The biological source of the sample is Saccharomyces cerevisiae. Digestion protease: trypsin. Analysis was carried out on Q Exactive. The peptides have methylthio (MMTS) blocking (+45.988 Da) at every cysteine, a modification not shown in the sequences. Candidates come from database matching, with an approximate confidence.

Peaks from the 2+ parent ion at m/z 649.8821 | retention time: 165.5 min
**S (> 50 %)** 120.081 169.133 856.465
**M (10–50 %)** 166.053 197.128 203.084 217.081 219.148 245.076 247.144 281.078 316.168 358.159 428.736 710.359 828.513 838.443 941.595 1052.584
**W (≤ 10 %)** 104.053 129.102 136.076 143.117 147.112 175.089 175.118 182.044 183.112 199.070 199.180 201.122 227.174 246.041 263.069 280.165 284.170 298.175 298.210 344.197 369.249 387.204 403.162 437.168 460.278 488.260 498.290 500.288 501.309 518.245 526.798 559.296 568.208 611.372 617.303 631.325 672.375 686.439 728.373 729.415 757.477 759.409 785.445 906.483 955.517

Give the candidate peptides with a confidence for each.
DEIIAALIELAK
Est. probability: 99%
Competing matches: none found

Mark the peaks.
129.102	y1-18
147.112	y1
201.122	y2-17
217.081	a2
245.076	b2
358.159	b3
460.278	y4
686.439	y6
757.477	y7
828.513	y8
941.595	y9

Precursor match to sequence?
The computed m/z is 649.8819; the error is therefore +0.3 ppm.

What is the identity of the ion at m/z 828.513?
You are looking at y8 at m/z 828.513, which corresponds to the last 8 residues (AALIELAK), charge 1+.

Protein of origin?
Glucose-6-phosphate isomerase (PGI1, P12709), residues 71 to 82.